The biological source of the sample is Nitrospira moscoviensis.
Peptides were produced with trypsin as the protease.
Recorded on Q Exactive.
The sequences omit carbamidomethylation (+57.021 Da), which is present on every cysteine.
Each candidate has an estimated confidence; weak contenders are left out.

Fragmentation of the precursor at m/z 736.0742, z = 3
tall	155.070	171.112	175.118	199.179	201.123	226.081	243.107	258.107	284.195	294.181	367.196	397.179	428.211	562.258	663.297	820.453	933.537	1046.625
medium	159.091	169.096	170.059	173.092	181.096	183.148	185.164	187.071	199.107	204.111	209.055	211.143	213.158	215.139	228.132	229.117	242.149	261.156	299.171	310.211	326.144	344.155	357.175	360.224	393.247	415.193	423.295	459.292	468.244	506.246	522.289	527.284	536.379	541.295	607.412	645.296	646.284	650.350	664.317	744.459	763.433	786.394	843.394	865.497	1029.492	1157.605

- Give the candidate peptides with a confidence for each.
  NQTAFTPTVSLIIGLQEVFK (confidence 99%)

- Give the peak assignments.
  {"171.112": "int. IG", "173.092": "int. TA", "181.096": "int. TP-H2O", "199.107": "int. TP", "201.123": "int. TV", "226.081": "b2-NH3", "229.117": "int. EV", "242.149": "int. LQ", "243.107": "b2", "258.107": "int. QE", "284.195": "int. IIG", "294.181": "y2", "299.171": "int. GLQ", "326.144": "b3-H2O", "344.155": "b3", "357.175": "int. QEV", "393.247": "y3", "397.179": "b4-H2O", "415.193": "b4", "428.211": "int. GLQE", "522.289": "y4", "562.258": "b5", "645.296": "b6-H2O", "646.284": "b6-NH3", "650.350": "y5", "763.433": "y6", "820.453": "y7", "843.394": "b8-H2O", "933.537": "y8", "1029.492": "b10-H2O", "1046.625": "y9"}

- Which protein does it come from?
  Serine-glyoxylate transaminase (sgaA, A0A0K2GGS4), residues 234 to 253.